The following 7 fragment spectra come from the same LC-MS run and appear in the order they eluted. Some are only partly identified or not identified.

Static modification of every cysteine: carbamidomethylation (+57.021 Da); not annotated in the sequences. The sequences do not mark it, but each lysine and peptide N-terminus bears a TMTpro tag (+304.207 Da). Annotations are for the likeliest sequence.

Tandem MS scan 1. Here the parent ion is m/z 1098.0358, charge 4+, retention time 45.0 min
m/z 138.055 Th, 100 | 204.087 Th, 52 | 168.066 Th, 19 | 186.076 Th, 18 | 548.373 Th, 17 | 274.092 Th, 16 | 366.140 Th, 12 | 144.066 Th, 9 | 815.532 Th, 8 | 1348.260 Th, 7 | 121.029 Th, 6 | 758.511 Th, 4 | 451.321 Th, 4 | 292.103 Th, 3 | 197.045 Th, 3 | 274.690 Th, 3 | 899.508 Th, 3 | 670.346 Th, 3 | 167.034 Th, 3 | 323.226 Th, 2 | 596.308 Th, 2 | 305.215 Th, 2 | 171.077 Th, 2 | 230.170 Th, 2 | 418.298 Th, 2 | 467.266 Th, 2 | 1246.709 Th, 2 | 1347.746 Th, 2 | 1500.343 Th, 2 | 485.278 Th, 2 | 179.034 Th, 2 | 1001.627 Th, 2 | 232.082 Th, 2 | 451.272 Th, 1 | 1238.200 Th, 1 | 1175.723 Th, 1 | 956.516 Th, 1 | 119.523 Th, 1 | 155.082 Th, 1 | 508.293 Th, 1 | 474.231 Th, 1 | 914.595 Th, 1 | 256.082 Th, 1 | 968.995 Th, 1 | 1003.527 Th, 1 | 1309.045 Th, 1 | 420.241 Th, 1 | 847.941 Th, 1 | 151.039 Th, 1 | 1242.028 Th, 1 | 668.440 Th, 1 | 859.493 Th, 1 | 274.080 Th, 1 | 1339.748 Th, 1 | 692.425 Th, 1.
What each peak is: no ion series assigned
Top hit: unassigned

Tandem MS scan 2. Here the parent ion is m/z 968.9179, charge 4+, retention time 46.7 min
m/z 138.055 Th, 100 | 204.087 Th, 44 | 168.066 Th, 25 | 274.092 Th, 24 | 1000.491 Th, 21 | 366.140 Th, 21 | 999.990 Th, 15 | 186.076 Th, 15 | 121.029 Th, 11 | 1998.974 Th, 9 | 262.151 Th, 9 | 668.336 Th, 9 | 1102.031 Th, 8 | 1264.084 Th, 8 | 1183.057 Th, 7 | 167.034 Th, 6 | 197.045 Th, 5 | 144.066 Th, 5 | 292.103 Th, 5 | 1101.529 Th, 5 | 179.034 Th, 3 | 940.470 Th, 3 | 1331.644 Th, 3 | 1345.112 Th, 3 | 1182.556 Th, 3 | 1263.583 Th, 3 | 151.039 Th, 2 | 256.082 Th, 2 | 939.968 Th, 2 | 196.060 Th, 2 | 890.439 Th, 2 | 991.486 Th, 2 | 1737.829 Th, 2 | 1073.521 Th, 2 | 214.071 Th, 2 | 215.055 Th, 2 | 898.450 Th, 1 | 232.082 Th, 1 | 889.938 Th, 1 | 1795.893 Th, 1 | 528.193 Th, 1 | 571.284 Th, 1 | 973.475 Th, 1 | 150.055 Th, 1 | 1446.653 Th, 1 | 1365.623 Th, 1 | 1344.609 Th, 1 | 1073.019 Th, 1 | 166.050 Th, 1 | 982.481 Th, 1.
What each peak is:
mz,ion
262.15,y2
571.28,y5
668.34,y6
973.48,y9
1101.53,y10
1344.61,y12
138.06,HexNAc fragment
144.07,HexNAc fragment
168.07,HexNAc-2H2O
186.08,HexNAc-H2O
204.09,HexNAc
366.14,HexHexNAc
528.19,Hex2HexNAc
898.45,Y0²⁺
999.99,Y1²⁺
1073.02,Y1+Fuc²⁺
1182.56,Y3²⁺
1263.58,Y4²⁺
1795.89,Y0
1998.97,Y1
1000.49,Y1²⁺+i
1073.52,Y1+Fuc²⁺+i
1183.06,Y3²⁺+i
1264.08,Y4²⁺+i
Top hit: FENQTGFPPPDSR with an N-glycan of about 2077 Da, composition not settled
Probability correct: 90%

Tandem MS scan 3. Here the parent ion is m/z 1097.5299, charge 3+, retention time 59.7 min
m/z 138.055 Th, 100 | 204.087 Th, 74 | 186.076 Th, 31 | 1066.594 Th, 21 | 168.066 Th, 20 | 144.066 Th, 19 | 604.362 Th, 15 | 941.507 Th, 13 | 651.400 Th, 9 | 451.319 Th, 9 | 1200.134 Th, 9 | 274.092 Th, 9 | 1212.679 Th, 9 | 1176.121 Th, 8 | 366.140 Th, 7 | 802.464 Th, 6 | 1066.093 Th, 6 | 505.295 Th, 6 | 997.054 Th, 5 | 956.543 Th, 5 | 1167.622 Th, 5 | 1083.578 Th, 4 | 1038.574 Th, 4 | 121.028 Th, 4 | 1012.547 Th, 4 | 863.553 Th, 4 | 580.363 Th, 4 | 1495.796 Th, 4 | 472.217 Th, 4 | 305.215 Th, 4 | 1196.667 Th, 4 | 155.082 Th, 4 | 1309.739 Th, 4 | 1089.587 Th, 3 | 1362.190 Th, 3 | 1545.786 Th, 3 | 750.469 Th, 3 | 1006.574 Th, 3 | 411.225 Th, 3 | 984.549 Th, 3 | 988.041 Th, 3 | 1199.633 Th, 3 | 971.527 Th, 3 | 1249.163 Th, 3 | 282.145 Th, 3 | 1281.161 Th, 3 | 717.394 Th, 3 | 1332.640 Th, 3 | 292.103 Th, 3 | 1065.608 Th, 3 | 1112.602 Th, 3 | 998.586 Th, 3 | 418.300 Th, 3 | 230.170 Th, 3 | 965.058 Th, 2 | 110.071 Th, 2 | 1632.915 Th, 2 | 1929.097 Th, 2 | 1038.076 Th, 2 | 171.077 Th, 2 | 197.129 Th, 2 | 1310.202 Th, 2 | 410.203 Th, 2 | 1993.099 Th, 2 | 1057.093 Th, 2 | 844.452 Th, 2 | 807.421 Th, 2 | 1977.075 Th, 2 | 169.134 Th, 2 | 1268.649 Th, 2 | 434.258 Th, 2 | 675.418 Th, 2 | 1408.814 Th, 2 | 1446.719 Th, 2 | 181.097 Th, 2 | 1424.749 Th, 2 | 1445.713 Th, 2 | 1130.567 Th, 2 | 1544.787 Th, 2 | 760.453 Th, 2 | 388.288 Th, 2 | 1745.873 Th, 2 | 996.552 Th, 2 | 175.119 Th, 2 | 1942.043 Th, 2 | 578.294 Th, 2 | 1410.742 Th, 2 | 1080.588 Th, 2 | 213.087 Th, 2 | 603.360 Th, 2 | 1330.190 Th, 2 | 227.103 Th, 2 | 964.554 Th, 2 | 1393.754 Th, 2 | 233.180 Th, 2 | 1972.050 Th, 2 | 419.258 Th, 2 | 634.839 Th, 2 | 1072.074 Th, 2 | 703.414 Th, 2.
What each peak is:
mz,ion
451.32,y1
580.36,y2
651.40,y3
750.47,y4
863.55,y5
1065.61,y7
1212.68,y8
419.26,b1
138.06,HexNAc fragment
144.07,HexNAc fragment
168.07,HexNAc-2H2O
186.08,HexNAc-H2O
204.09,HexNAc
366.14,HexHexNAc
996.55,Y0²⁺
1199.63,Y2²⁺
305.22,cleaved tag
Top hit: NM[+15.9949]TLFSDLVAEK with an N-glycan of about 1298 Da, composition not settled
Probability correct: 90%

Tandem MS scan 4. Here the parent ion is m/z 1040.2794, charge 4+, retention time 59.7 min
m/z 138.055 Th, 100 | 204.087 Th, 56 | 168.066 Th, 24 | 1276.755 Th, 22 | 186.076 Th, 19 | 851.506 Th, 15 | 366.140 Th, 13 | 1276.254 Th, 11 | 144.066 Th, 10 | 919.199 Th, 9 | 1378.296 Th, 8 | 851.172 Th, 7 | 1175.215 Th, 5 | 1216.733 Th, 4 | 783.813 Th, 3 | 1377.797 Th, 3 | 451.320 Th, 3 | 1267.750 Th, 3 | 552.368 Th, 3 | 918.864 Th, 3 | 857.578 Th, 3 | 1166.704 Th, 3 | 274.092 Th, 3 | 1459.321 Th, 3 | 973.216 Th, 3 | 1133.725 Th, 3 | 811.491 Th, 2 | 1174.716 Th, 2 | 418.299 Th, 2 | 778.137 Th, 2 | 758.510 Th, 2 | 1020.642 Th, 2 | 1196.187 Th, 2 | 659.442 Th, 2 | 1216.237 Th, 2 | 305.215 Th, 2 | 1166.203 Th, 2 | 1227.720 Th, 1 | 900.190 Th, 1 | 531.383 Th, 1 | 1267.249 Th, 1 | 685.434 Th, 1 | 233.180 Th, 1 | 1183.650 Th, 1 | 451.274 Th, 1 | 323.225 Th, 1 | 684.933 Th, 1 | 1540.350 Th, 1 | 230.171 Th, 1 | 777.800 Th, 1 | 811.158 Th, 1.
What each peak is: no ion series assigned
Top hit: not identified

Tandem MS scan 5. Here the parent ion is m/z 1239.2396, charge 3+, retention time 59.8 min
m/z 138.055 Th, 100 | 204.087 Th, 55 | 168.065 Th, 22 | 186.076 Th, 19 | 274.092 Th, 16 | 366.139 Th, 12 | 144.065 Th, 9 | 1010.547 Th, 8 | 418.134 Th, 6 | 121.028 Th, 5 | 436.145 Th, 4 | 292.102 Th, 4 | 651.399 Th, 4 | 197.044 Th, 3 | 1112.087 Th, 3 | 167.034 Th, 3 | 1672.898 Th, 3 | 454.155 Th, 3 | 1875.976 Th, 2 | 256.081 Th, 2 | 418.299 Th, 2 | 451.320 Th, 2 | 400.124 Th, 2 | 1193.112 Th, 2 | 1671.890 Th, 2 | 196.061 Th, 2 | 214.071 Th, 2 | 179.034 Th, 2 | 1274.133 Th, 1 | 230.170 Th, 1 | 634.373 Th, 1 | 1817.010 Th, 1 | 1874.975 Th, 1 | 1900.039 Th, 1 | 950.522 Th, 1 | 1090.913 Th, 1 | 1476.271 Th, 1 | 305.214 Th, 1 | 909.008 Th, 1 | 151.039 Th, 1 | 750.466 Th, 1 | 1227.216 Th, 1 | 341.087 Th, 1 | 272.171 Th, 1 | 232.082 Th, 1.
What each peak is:
mz,ion
272.17,y2
418.30,b1
634.37,b3
138.06,HexNAc fragment
144.07,HexNAc fragment
168.07,HexNAc-2H2O
186.08,HexNAc-H2O
204.09,HexNAc
366.14,HexHexNAc
909.01,Y0²⁺
1010.55,Y1²⁺
1112.09,Y2²⁺
1193.11,Y3²⁺
1274.13,Y4²⁺
1817.01,Y0
305.21,cleaved tag
Top hit: ITDIENGSLANIPR, glycosylated (about 1899 Da of glycan, composition uncertain)
Probability correct: 90%

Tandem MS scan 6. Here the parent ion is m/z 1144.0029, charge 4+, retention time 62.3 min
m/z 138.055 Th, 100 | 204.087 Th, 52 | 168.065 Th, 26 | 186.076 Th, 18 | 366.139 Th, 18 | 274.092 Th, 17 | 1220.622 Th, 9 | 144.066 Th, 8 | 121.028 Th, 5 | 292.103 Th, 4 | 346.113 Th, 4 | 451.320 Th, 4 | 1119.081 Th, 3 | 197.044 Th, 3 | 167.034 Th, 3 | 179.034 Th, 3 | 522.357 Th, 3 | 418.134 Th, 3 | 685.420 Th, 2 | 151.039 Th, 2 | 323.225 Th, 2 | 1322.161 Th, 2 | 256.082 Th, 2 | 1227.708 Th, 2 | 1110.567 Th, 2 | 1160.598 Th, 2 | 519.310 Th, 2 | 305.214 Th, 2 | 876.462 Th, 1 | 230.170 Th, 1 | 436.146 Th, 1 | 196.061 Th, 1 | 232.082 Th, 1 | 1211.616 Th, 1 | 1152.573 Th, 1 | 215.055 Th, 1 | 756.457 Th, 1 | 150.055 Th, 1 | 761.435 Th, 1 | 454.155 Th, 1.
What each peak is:
mz,ion
451.32,y1
522.36,y2
685.42,y3
756.46,y4
519.31,b2
761.44,b4
876.46,b5
1152.57,b7
138.06,HexNAc fragment
144.07,HexNAc fragment
168.07,HexNAc-2H2O
186.08,HexNAc-H2O
204.09,HexNAc
366.14,HexHexNAc
1119.08,Y0²⁺
1220.62,Y1²⁺
1322.16,Y2²⁺
305.21,cleaved tag
Top hit: VDLEDFENNTAYAK plus an N-glycan near 2335 Da; its composition is open, taking the precursor as the M+1 isotope peak
Probability correct: 90%

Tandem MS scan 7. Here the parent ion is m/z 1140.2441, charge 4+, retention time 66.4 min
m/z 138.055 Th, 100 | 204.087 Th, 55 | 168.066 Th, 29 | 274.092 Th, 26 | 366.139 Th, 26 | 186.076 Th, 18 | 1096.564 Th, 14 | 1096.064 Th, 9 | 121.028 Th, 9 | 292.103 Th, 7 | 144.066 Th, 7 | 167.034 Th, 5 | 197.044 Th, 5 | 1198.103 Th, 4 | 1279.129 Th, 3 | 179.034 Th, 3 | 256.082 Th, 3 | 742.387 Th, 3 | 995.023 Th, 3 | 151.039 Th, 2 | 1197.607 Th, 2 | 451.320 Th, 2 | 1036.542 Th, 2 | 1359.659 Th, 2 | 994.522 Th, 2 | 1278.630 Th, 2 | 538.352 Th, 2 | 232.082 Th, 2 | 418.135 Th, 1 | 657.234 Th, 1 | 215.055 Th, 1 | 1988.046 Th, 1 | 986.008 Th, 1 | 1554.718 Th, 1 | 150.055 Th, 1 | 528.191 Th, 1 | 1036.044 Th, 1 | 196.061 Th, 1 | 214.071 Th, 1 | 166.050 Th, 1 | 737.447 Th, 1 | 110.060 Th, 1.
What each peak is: no ion series assigned
Top hit: not identified

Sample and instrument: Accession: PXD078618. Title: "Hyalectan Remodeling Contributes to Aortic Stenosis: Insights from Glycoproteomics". The sample originates from Homo sapiens. Conditions of this sample: material: aortic valve leaflet; extract: guanidine HCl extract, glycopeptide enriched (HILIC-Z); multiplexed groups: control valve, noncalcified and calcified regions of diseased valve, pooled reference. The digestion used trypsin. MS2 spectra: HCD, acquired on Orbitrap Ascend.